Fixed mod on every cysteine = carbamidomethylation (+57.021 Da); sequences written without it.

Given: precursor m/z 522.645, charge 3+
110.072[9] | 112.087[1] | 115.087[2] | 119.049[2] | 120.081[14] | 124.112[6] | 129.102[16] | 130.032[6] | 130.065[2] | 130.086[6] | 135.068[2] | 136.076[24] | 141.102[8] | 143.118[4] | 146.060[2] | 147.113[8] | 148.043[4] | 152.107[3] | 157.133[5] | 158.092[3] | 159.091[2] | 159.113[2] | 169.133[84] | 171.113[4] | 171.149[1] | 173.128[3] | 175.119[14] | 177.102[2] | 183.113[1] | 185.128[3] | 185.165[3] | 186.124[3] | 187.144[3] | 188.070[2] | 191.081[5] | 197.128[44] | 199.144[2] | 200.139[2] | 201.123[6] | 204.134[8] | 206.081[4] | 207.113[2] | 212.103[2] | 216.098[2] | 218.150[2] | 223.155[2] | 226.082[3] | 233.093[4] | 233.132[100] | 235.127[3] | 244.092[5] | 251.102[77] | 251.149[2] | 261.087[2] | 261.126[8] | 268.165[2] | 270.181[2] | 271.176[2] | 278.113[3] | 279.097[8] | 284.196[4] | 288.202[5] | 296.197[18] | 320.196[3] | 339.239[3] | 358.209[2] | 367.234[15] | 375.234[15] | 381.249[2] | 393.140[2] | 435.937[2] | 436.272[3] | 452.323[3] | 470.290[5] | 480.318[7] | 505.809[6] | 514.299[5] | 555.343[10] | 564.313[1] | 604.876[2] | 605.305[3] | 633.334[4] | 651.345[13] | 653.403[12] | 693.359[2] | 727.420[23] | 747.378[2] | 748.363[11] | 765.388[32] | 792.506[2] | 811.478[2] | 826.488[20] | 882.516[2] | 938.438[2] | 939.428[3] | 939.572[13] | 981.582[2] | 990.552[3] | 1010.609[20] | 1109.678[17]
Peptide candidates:
  M(+15.99)IPVVALVGRPNVGK (0.99)
Chemical formula: C70H124N20O18S
Monoisotopic mass: 1564.9123 Da
Explained intensity: 44%
Species: Aliivibrio salmonicida
Labelled peaks: a2 233.13; b2-CH4SO 197.13; y7 727.42; y10 1010.61; y8 826.49; int PVV 296.20; y11 1109.68; y1-H2O 129.10; int PVVA 367.23; y9 939.57; y13++ 653.40; y11++ 555.34; b2 261.13; y2 204.13; y1 147.11; int PVVAL 480.32; y1-NH3 130.09; y10++ 505.81; y5 514.30; y9++ 470.29; int VAL 284.20; y3++ 152.11; y2-H2O 186.12; y13+++ isotope 436.27; int VVA 270.18; y12++ 604.88; y13+++ 435.94; immonium R-NH3 112.09
Likely interfering peptide: DYNEFSLR (2+), giving y1 175.12; b2 279.10; y2 288.20; y3 375.23; b3 393.14; y5 651.35; y6 765.39

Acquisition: The sample material stems from Aliivibrio salmonicida LFI1238. The sample: strain: LFI1238; medium: minimal medium with 1% beta-chitin as sole carbon source; time: mid-exponential phase. Cleaved with trypsin. Instrument = Q Exactive; fragmentation = HCD.